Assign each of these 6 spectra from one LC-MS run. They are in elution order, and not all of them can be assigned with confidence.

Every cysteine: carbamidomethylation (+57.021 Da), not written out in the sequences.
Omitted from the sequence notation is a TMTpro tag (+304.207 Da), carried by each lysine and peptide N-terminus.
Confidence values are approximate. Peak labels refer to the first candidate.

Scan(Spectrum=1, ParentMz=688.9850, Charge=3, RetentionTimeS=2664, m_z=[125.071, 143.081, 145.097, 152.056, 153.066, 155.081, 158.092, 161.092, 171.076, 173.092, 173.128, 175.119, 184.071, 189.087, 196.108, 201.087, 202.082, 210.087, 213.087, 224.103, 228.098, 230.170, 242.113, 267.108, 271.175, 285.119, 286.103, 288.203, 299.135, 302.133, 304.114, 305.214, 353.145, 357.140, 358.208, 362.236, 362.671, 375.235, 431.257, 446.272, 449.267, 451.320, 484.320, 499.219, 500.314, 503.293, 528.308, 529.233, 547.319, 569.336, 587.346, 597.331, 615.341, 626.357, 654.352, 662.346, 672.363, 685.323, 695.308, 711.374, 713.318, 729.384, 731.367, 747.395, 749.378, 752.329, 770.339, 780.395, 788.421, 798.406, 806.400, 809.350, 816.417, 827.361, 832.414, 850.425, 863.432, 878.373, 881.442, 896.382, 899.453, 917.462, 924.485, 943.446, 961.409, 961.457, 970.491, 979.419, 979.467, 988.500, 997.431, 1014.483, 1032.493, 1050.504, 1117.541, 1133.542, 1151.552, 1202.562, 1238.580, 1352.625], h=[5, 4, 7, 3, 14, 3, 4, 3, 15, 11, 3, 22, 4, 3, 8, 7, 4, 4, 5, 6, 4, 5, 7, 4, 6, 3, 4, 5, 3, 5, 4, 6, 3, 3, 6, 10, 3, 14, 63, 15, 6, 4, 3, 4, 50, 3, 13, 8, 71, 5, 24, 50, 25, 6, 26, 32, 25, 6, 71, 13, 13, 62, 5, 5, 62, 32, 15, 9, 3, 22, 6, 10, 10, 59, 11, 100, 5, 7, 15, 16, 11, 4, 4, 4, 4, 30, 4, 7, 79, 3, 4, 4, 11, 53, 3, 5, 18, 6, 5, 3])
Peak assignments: y1 (175.119), y2 (288.203), y3 (375.235), y4 (446.272), y5 (547.319), y6 (662.346), y7 (749.378), y8 (850.425), y9 (979.467), y10 (1050.504), y11 (1151.552), y12 (1238.580), y14 (1352.625), b1 (362.236), b2 (529.233), b4 (713.318), b5 (770.339), b6 (827.361), y1-NH3 (158.092), y2-NH3 (271.175), y3-NH3 (358.208), y7-H2O (731.367), y8-H2O (832.414), y9-H2O (961.457), y10-H2O (1032.493), y11-H2O (1133.542), b2-H3PO4 (431.257), b3-H3PO4 (528.308), b4-H3PO4 (615.341), b4-H2O (695.308), b5-H3PO4 (672.363), b5-H2O (752.329), b6-H3PO4 (729.384), b6-H2O (809.350), b7-H3PO4 (816.417), b7-H2O (896.382), b8-H3PO4 (917.462), b8-H2O (997.431), b9-H3PO4 (988.500), b10-H3PO4 (1117.541), a4 (685.323), internal TA-CO (145.097), internal TA-H2O (155.081), internal ST-CO (161.092), internal ST-H2O (171.076), internal TA (173.092), internal SGG-H2O (184.071), internal ST (189.087), internal AE (201.087), internal SGG (202.082), internal PSG-H2O (224.103), internal PSG (242.113), internal TSD-H2O (286.103), internal PSGG (299.135), internal TAE (302.133), internal TSD (304.114), cleaved tag (305.214)
Assignment: GS[Phospho]PSGGSTAETSDTASIR
Chance of being right: 0.99
Intensity explained: 74%; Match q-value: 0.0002; Species: Mus musculus; Residues the ladder does not order: P3-S4

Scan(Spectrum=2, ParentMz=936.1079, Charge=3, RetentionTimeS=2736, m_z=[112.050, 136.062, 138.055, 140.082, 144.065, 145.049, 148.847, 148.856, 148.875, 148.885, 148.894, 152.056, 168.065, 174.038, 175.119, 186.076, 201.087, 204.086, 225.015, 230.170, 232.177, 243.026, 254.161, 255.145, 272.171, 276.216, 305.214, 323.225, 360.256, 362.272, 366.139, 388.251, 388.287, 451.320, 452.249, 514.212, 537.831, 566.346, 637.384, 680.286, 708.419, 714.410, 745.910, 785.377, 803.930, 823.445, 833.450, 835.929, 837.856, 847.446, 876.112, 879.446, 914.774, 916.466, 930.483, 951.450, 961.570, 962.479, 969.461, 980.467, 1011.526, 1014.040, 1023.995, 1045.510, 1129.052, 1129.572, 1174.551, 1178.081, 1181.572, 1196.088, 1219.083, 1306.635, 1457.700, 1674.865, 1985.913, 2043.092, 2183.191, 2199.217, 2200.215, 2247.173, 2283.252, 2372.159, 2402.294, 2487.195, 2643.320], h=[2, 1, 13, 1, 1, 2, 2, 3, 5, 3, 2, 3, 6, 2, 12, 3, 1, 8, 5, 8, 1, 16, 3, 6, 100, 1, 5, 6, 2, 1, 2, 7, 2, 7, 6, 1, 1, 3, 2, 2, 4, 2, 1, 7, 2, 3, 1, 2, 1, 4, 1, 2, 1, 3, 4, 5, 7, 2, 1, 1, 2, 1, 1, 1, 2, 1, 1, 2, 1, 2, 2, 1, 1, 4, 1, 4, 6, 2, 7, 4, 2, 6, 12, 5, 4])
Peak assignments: y1 (175.119), y2 (272.171), y7 (785.377), b1 (452.249), b6 (980.467), b9²⁺ (835.929), b10²⁺ (879.446), y2-H2O (254.161), y2-NH3 (255.145), y9-H3PO4 (951.450), y18-H3PO4²⁺ (1129.052), b4-CH4SO (714.410), b6-CH4SO (916.466), b7-CH4SO (1045.510), b8-CH4SO (1174.551), b12-H3PO4²⁺ (962.479), b17-H3PO4²⁺ (1219.083), precursor-CH4SO³⁺ (914.774), internal PTAED (514.212), cleaved tag (305.214)
Assignment: M[Oxidation]PTQSDEEKSPS[Phospho]PTAEDPR
Chance of being right: 0.55
Other contenders: M[Oxidation]PTQSDEEKS[Phospho]PSPTAEDPR [0.35]
The site of the modification is ambiguous.
Species: Mus musculus

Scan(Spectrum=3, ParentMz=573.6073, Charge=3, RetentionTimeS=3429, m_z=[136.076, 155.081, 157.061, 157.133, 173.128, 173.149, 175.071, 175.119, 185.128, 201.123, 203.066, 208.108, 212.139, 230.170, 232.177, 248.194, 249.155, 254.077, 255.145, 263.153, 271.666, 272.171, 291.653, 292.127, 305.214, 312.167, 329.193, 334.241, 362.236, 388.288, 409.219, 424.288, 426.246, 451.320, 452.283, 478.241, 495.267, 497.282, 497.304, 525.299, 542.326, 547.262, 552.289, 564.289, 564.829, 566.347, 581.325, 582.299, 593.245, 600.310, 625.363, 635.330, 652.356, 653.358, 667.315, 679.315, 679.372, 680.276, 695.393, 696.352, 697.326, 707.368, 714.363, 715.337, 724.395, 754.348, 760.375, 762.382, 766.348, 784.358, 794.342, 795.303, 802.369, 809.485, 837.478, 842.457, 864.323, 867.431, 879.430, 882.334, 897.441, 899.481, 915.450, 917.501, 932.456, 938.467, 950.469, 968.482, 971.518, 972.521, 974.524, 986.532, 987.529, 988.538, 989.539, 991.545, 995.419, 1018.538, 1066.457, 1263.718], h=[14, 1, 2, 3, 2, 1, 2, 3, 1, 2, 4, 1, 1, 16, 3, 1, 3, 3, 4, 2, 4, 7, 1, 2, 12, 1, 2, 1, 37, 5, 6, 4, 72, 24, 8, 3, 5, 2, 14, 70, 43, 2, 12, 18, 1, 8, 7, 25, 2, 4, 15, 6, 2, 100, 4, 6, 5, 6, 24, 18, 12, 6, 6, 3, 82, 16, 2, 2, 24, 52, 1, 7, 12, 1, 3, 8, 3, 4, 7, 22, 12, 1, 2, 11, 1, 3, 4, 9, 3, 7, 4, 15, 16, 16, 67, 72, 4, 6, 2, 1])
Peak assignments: y1 (175.119), y2 (272.171), y3 (329.193), y4 (426.246), y5 (593.245), y6 (680.276), y7 (795.303), y8 (882.334), y9 (995.419), y10 (1066.457), b1 (362.236), b2 (525.299), b3 (653.358), b4 (724.395), b5 (837.478), y2-NH3 (255.145), y3-NH3 (312.167), y4-NH3 (409.219), y5-H3PO4 (495.267), y6-H3PO4 (582.299), y6-H3PO4²⁺ (291.653), y7-H3PO4 (697.326), y8-H3PO4 (784.358), y8-H2O (864.323), y9-H3PO4 (897.441), y10-H3PO4 (968.482), b4-NH3 (707.368), a1 (334.241), a2 (497.304), a3 (625.363), a5 (809.485), internal PG (155.081), internal AL-CO (157.133), internal LS-CO (173.128), internal SD-CO (175.071), internal AL (185.128), internal LS (201.123), internal SD (203.066), internal YQ (292.127), Imm-Y (136.076), cleaved tag (305.214)
Assignment: GYQALSDSS[Phospho]PGPR
Chance of being right: 0.98
Intensity explained: 53%; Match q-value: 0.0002; Species: Mus musculus; Residues the ladder does not order: none

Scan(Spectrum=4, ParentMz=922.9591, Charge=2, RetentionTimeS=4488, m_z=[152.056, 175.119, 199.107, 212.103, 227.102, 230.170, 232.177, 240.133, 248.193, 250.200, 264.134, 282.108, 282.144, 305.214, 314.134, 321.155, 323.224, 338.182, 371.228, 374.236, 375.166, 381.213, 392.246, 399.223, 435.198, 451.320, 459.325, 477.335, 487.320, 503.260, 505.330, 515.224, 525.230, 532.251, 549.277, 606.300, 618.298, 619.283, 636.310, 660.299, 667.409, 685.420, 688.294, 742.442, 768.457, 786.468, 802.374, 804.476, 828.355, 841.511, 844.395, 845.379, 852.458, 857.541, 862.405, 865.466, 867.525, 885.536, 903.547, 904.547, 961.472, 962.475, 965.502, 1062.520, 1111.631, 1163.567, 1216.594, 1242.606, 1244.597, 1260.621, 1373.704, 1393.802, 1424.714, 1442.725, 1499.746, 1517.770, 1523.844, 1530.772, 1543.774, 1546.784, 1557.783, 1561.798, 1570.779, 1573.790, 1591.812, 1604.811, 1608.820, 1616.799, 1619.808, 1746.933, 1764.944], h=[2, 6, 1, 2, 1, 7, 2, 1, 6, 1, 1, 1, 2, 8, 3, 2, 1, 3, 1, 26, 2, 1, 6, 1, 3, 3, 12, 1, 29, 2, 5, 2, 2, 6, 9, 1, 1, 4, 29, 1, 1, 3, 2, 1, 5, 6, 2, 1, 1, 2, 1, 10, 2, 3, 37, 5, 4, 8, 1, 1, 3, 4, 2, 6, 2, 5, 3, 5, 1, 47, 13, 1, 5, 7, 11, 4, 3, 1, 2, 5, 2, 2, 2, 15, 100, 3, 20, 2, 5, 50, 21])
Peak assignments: y1 (175.119), y2 (338.182), y4 (549.277), y5 (636.310), y7 (862.405), y8 (961.472), y9 (1062.520), y10 (1163.567), y11 (1260.621), y12 (1373.704), y2-NH3 (321.155), y3-NH3 (435.198), y4-NH3 (532.251), y5-H2O (618.298), y5-NH3 (619.283), y7-H2O (844.395), y7-NH3 (845.379), y11-H2O (1242.606), b2-H3PO4 (487.320), b4-H3PO4 (685.420), b5-H3PO4 (786.468), b6-H3PO4 (885.536), b6-H2O (965.502), b8-H3PO4 (1111.631), internal PES (314.134), internal PNY (375.166), internal PTTV (399.223), internal PESPN (525.230), internal PESPNY (688.294), cleaved tag (305.214)
Assignment: S[Phospho]LPTTVPESPNYR
Chance of being right: 0.99
Intensity explained: 40%; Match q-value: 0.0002; Species: Mus musculus; Residues the ladder does not order: P7-E8, P10-N11

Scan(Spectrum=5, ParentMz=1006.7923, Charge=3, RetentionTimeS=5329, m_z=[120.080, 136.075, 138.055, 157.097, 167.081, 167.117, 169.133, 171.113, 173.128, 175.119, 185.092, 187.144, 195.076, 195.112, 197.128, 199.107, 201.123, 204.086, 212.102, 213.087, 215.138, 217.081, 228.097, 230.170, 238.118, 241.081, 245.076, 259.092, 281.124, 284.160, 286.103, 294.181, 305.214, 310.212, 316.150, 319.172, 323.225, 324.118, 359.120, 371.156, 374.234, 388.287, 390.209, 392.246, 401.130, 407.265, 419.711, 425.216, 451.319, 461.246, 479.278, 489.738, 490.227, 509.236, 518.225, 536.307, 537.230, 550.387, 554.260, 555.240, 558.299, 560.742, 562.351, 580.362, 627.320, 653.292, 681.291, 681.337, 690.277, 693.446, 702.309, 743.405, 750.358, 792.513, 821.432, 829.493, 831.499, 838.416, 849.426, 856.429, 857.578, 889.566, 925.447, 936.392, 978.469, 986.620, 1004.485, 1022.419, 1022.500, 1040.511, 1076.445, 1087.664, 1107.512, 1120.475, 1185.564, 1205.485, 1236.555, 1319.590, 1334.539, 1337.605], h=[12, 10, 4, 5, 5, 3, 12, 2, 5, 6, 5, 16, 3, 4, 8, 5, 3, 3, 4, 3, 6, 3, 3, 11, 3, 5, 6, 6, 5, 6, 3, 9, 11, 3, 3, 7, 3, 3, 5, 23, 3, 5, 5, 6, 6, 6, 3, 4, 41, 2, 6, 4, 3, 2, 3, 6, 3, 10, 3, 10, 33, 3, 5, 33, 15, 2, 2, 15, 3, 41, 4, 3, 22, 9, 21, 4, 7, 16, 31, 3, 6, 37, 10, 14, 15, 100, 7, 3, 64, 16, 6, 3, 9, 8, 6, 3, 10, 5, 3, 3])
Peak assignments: y1 (451.319), y2 (580.362), y3 (693.446), y4 (792.513), y5 (889.566), y6 (986.620), y7 (1087.664), b1 (392.246), b2 (479.278), b4 (681.337), b7 (1076.445), b8 (1205.485), b9 (1334.539), y2-H2O (562.351), y11-H3PO4²⁺ (743.405), b5-H3PO4 (750.358), b6-H3PO4 (849.426), b7-H3PO4 (978.469), b8-H3PO4 (1107.512), b9-H3PO4 (1236.555), b10-H3PO4 (1337.605), internal PP-CO (167.117), internal PV-CO (169.133), internal TP-CO (171.113), internal TV-CO (173.128), internal PP (195.112), internal PV (197.128), internal TP (199.107), internal TV (201.123), internal DT (217.081), internal EE-H2O (241.081), internal EE (259.092), internal PPV (294.181), internal PVL (310.212), internal TVD (316.150), internal PPVL (407.265), internal PPVLE (536.307), cleaved tag (305.214)
Assignment: SSSDS[Phospho]VEEETVDS[Phospho]DTPPVLEK
Chance of being right: 0.75
Other contenders: SSSDS[Phospho]VEEETVDSDT[Phospho]PPVLEK [0.10]; SSSDS[Phospho]VEEET[Phospho]VDSDTPPVLEK [0.10]
The site of the modification is ambiguous.
Species: Mus musculus

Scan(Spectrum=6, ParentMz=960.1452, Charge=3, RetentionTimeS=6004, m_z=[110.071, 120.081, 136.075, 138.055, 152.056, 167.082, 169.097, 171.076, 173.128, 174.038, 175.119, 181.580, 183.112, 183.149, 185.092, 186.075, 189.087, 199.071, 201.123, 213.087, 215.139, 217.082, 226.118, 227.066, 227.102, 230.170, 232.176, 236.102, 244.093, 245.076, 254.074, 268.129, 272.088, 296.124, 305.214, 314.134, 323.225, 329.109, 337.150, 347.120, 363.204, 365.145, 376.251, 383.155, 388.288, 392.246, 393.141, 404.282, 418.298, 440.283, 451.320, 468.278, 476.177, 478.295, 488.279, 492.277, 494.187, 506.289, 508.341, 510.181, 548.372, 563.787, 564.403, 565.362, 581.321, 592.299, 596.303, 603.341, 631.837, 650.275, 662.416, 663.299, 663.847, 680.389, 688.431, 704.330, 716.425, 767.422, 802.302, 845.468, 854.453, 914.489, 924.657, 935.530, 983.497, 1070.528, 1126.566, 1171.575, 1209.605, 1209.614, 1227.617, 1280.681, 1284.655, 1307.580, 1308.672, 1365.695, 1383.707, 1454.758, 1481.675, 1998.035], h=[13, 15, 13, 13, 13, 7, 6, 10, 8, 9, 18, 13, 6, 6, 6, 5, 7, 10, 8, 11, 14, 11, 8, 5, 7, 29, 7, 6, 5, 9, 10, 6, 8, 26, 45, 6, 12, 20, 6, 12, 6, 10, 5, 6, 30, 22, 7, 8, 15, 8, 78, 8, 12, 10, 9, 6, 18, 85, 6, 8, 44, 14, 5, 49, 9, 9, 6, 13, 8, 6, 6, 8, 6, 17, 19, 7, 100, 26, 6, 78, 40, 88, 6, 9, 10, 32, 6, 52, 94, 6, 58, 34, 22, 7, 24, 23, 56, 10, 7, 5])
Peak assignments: y1 (451.320), y2 (565.362), y3 (680.389), y4 (767.422), y5 (854.453), y6 (983.497), y7 (1070.528), y8 (1171.575), y9 (1284.655), y11 (1454.758), b1 (392.246), b2 (506.289), b3 (603.341), b4 (716.425), b5 (845.468), b11 (1481.675), b2-H2O (488.279), b6-H3PO4 (914.489), b8-H3PO4 (1126.566), b9-H3PO4 (1227.617), b9-H2O (1307.580), b11-H3PO4 (1383.707), a2 (478.295), a4 (688.431), internal TS-H2O (171.076), internal TV-CO (173.128), internal TV-H2O (183.112), internal PD-CO (185.092), internal TS (189.087), internal DT-H2O (199.071), internal TV (201.123), internal PD (213.087), internal IT (215.139), internal DT (217.082), internal PDT-H2O (296.124), internal PDT (314.134), cleaved tag (305.214)
Assignment: SNPLES[Phospho]PDTVGLITSESSDNK
Chance of being right: 0.99
Intensity explained: 58%; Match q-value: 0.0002; Species: Mus musculus; Residues the ladder does not order: S6-V10

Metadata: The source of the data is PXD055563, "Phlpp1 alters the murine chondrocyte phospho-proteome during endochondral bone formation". Origin (species): Mus musculus. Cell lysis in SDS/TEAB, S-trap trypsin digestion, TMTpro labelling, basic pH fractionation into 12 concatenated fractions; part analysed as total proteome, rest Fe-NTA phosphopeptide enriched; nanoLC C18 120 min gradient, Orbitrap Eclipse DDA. Sample conditions: material: chondrocytes; extract: phosphopeptide enriched (Fe-NTA); fraction: 03. The digesting enzyme was trypsin.